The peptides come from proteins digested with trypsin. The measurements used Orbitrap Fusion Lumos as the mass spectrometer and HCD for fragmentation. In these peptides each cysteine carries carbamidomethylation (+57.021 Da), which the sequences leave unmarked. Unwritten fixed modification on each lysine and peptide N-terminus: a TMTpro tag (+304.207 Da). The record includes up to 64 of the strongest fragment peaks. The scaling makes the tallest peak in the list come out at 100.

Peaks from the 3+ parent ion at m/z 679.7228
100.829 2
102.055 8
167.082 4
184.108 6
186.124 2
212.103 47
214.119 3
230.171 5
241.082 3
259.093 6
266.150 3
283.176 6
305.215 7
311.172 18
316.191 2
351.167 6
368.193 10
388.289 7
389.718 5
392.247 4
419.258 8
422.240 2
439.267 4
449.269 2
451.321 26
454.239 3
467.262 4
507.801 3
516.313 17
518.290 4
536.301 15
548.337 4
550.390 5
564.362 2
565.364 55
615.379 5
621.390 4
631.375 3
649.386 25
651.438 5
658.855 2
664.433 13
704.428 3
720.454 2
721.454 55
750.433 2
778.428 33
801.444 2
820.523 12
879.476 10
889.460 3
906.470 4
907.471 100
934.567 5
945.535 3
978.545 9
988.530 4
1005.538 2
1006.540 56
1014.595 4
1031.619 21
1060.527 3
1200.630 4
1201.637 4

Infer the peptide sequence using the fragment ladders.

The precursor at m/z 679.7228 with charge 3+ has a neutral mass of 2036.147 Da.

y fragments, read from the C-terminus, starting with one water and one proton (19.018):
y1 451.321: +432.303 = K(+304.21)
y2 565.364: +114.043 = N
y3 664.433: +99.069 = V
y4 721.454: +57.021 = G
y5 820.523: +99.069 = V
y6 934.567: +114.044 = N
y7 1031.619: +97.052 = P
From the last y ion to the intact peptide (MH+): 1005.53 = a gap that this step does not resolve

Beginning at a proton (1.007), read the b ions from the N-terminus:
b1 392.247: +391.240 = S with the terminal +304.21
b2 449.269: +57.022 = G
b3 536.301: +87.032 = S
b4 649.386: +113.085 = L/I
b5 778.428: +129.042 = E
b6 907.471: +129.043 = E
b7 1006.540: +99.069 = V

SGSLEEVPNVGVNK is the matched peptide, and its calculated mass is 2036.140 Da. Note that the steps do not separate L from I.

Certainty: confident, 99%
Fragment ions: 102.055 -> immonium E; 184.108 -> internal-PN-CO; 186.124 -> internal-NV-CO; 212.103 -> internal-PN; 214.119 -> internal-NV; 241.082 -> internal-EE-H2O; 259.093 -> internal-EE; 305.215 -> tag ion; 311.172 -> internal-VPN; 368.193 -> internal-PNVG; 392.247 -> b1; 449.269 -> b2; 451.321 -> y1; 467.262 -> internal-PNVGV; 507.801 -> y7-NH3²⁺; 516.313 -> y7²⁺; 518.290 -> b3-H2O; 536.301 -> b3; 548.337 -> y2-NH3; 565.364 -> y2; 621.390 -> a4; 631.375 -> b4-H2O; 649.386 -> b4; 664.433 -> y3; 704.428 -> y4-NH3; 721.454 -> y4; 750.433 -> a5; 778.428 -> b5; 820.523 -> y5; 879.476 -> a6; 889.460 -> b6-H2O; 907.471 -> b6; 934.567 -> y6; 978.545 -> a7; 988.530 -> b7-H2O; 1006.540 -> b7; 1014.595 -> y7-NH3; 1031.619 -> y7